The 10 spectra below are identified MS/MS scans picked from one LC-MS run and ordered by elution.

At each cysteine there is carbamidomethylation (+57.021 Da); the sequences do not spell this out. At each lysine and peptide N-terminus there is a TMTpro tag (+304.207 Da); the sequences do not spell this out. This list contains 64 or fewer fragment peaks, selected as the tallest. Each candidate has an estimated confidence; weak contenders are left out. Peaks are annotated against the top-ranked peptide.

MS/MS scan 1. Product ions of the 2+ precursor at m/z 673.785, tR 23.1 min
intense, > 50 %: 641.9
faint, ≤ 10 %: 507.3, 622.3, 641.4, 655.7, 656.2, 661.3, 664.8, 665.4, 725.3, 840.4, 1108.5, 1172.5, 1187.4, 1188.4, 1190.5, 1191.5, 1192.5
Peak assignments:
y5: 725.3
y6: 840.4
b2: 507.3
b3: 622.3
b7: 1172.5
prec-H2O++: 664.8
Possible peptides:
  SDDCQM(+15.99)DR (prob. 90%)
Molecular formula: C44[13C]7H84N14[15N]2O22S2
Explained intensity: 19%

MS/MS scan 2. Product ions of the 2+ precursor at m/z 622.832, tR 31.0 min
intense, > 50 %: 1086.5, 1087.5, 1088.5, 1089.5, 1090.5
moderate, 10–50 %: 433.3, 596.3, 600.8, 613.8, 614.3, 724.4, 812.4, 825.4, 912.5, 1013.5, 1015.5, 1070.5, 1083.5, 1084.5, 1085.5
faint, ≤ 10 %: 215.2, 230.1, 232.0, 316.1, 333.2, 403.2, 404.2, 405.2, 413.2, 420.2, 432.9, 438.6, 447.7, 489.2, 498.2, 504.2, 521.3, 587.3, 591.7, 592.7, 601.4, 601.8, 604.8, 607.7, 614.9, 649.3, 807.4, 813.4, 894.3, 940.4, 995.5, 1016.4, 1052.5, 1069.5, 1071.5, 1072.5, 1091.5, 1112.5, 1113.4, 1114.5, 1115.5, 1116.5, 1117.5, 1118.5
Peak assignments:
y2: 232.0
y3: 333.2
y4: 420.2
y5: 521.3
y6: 649.3
y7: 812.4
b1: 433.3
b2: 596.3
b3: 724.4
b4: 825.4
b5: 912.5
b6: 1013.5
b7: 1070.5
y2-NH3: 215.2
y4-NH3: 403.2
y5-NH3: 504.2
b4-H2O: 807.4
b6-H2O: 995.5
b7-H2O: 1052.5
a1: 405.2
prec-H2O++: 613.8
y7 13C: 813.4
b7 13C: 1071.5
Possible peptides:
  QYQTSTGR (prob. 99%)
Molecular formula: C46[13C]7H86N14[15N]2O18
Explained intensity: 26%

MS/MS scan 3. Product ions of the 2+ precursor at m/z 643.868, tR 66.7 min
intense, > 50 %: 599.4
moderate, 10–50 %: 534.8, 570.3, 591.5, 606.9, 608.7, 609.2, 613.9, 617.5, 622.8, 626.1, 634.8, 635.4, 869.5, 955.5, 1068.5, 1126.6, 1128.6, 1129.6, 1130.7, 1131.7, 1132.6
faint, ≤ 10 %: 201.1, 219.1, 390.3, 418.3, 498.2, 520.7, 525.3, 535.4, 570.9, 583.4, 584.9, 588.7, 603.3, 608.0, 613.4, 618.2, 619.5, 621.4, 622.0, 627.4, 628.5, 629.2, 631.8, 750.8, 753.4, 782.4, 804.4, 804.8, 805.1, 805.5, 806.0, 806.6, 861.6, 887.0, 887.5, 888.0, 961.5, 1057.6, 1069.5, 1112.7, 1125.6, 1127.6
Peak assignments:
y6: 782.4
y7: 869.5
b1: 418.3
b5: 861.6
b7: 1112.7
a1: 390.3
prec-H2O++: 634.8
Possible peptides:
  LSGWLHNR (prob. 90%)
Molecular formula: C52[13C]7H92N16[15N]2O14
Explained intensity: 9%

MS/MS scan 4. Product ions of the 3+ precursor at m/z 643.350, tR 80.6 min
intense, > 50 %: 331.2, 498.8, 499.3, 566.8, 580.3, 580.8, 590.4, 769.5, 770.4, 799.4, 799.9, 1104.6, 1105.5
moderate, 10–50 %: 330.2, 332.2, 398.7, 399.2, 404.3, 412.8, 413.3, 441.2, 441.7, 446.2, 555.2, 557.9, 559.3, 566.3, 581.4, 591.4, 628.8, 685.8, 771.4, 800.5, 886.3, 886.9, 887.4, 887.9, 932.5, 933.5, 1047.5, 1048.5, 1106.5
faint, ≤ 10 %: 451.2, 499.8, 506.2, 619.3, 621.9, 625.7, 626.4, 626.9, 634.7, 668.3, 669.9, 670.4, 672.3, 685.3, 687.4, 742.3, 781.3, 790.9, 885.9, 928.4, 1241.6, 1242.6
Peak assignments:
y3: 331.2
y4: 446.2
y5: 559.3
y6: 672.3
y7: 769.5
y8: 932.5
y9: 1047.5
y10: 1104.6
y11: 1241.6
y12++: 669.9
b1: 404.3
b2: 590.4
b3: 687.4
b4++: 412.8
b6++: 498.8
b7++: 580.3
b8++: 628.8
b9++: 685.8
b10++: 742.3
b11++: 799.9
b5++ or y12-H2O+++: 441.2
b2 13C: 591.4
Possible peptides:
  VWPHGDYPLIDVGR (prob. 99%)
Molecular formula: C84[13C]7H135N21[15N]2O23
Explained intensity: 47%

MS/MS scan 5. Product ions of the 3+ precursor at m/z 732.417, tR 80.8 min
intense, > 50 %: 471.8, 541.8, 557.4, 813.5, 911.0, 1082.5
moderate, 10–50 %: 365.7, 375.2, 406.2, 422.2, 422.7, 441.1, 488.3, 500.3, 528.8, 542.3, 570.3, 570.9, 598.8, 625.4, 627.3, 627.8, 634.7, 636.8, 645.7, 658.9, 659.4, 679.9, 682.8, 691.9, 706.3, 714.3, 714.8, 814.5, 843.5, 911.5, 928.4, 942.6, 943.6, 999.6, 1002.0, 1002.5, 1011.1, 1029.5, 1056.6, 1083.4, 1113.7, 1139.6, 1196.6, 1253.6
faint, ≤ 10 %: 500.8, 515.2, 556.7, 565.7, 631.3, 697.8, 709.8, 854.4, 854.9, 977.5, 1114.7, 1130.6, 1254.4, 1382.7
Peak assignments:
y3: 375.2
y4: 488.3
y7: 813.5
y8: 928.4
y10: 1082.5
y10++: 541.8
y11: 1139.6
y11++: 570.3
y12: 1196.6
y12++: 598.8
y13: 1253.6
y13++: 627.3
b1: 406.2
b4: 659.4
b6: 843.5
b6++: 422.2
b7: 942.6
b7++: 471.8
b8: 999.6
b9: 1056.6
b10: 1113.7
b10++: 557.4
b13: 1382.7
b13++: 691.9
b16++: 854.4
b17++: 911.0
b19++: 1011.1
b12-H2O++: 625.4
b13-H2O++: 682.8
b19-H2O++: 1002.0
y7 13C: 814.5
b7 13C: 943.6
y10 13C: 1083.4
b10 13C: 1114.7
y13 13C: 1254.4
Possible peptides:
  TPGVALVGGGPGDPDLITVR (prob. 99%)
Molecular formula: C91[13C]7H164N24[15N]2O30
Explained intensity: 70%

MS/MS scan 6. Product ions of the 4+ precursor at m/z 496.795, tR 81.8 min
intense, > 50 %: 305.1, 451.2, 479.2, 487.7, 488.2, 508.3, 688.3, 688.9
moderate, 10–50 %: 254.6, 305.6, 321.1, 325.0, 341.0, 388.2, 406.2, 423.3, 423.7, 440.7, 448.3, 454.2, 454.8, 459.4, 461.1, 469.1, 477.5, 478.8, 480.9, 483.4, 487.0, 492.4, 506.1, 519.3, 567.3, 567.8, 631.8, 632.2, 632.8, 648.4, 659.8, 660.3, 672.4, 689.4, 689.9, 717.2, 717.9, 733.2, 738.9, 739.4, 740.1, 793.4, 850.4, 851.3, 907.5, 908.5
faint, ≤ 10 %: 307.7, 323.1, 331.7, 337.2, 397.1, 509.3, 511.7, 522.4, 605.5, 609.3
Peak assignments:
y1: 451.2
y2: 508.3
y3: 609.3
b1: 406.2
b2: 519.3
b3: 648.4
b7++: 567.3
b8++: 631.8
b9++: 688.3
b10++: 738.9
prec-H2O++++: 492.4
y2 13C: 509.3
Possible peptides:
  TLESLREELTGK (prob. 99%)
Molecular formula: C74[13C]14H152N18[15N]4O28
Explained intensity: 24%

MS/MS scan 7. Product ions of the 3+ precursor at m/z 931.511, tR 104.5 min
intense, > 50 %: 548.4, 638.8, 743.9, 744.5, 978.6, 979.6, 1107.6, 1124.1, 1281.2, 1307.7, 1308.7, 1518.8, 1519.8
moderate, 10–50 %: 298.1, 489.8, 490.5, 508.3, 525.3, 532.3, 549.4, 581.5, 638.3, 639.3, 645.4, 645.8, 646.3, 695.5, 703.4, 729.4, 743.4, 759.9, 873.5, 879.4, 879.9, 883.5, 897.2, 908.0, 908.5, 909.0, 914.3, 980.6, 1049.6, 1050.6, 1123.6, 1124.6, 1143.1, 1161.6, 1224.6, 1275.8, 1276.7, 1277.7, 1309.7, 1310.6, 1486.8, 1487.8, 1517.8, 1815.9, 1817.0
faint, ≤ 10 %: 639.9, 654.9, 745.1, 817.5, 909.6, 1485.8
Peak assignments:
y2: 548.4
y3: 695.5
y5: 978.6
y5++: 489.8
y6: 1049.6
y6++: 525.3
y8: 1275.8
y10: 1485.8
y10++: 743.9
y11++: 817.5
b2: 532.3
b9: 1307.7
b11: 1517.8
b14++: 908.0
y7-NH3: 1161.6
b9-H2O++: 645.4
y2 13C: 549.4
Possible peptides:
  QVPSLDDTFPLPEAPWFPK (prob. 90%)
Molecular formula: C121[13C]14H200N24[15N]4O35
Explained intensity: 29%

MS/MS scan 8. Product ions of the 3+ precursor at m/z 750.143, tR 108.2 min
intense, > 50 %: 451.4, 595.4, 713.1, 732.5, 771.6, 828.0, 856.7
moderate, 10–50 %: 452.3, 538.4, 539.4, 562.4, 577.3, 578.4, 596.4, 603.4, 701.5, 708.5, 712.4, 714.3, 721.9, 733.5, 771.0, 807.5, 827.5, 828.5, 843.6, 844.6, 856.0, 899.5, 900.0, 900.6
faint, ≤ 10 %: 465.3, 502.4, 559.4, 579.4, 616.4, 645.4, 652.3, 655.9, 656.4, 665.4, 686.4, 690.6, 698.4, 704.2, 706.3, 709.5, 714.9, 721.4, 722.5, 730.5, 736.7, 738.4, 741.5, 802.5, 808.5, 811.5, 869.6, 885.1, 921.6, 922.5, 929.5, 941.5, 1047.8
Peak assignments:
y1: 451.4
y2: 538.4
y3: 595.4
y4: 708.5
y5: 807.5
b5: 730.5
b6: 843.6
b12++: 721.9
b13++: 771.0
b14++: 828.0
b11-H2O++: 655.9
b5-H2O or b12-H2O++: 712.4
y1 13C: 452.3
y2 13C: 539.4
y3 13C: 596.4
y4 13C: 709.5
y5 13C: 808.5
b6 13C: 844.6
Possible peptides:
  AGLALIPSSLTIVLGSK (prob. 90%)
Molecular formula: C91[13C]14H184N20[15N]4O28
Explained intensity: 40%

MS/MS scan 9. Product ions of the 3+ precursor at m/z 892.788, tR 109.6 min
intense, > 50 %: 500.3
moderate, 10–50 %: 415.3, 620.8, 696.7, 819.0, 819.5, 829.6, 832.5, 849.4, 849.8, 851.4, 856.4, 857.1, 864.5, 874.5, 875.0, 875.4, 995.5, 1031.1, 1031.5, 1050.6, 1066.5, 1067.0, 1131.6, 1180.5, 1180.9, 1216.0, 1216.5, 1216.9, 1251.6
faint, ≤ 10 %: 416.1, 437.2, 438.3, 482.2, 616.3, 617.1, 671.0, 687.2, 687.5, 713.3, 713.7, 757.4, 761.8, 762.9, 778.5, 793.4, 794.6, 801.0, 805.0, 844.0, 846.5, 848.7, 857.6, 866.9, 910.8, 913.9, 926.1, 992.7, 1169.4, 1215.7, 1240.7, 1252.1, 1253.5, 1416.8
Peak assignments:
y6: 616.3
y7: 687.5
y10: 1050.6
b8: 1169.4
b9: 1240.7
b11++: 757.4
b13++: 849.4
b14++: 913.9
b15++: 995.5
b16++: 1031.1
b17++: 1066.5
b19++: 1180.5
b20++: 1216.0
b21++: 1251.6
y8-H2O: 832.5
b4-H2O: 793.4
b12-H2O++: 805.0
Possible peptides:
  TYELSGDVAWSLAEYAAEVAAR (prob. 90%)
Molecular formula: C114[13C]7H183N27[15N]2O39
Explained intensity: 27%

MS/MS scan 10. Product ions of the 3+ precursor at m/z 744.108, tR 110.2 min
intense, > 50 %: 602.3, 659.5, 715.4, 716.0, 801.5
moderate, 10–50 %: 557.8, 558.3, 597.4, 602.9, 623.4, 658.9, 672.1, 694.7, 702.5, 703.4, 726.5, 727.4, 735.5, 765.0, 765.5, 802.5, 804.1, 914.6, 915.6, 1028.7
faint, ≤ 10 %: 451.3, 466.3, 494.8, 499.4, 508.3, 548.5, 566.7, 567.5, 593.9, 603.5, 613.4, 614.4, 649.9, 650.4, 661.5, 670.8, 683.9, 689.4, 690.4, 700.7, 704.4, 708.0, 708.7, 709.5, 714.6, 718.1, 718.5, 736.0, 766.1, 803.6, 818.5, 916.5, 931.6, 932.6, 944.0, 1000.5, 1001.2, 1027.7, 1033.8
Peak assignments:
y6: 702.5
y7: 801.5
y8: 914.6
y9: 1027.7
b5: 818.5
b6: 931.6
b10++: 602.3
b11++: 658.9
b12++: 715.4
b13++: 765.0
b17++: 1000.5
b18++: 1028.7
b9-H2O++: 557.8
y6 13C: 703.4
y8 13C: 915.6
b6 13C: 932.6
Possible peptides:
  EIEAALGSGALIVPLFIGR (prob. 90%)
Molecular formula: C97[13C]7H173N23[15N]2O28
Explained intensity: 39%

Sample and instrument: Species of origin: Streptomyces formicae. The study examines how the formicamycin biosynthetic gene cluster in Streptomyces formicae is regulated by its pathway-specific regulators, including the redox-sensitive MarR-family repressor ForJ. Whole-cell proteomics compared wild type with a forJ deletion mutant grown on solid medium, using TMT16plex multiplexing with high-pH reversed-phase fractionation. Experimental condition: material: whole-cell biomass; medium: SFM agar; time: 5 days growth. Protease for the digest: trypsin. For these measurements the instrument was Orbitrap Eclipse and fragmentation was done by CID. Fragment tolerance: 0.5 m/z.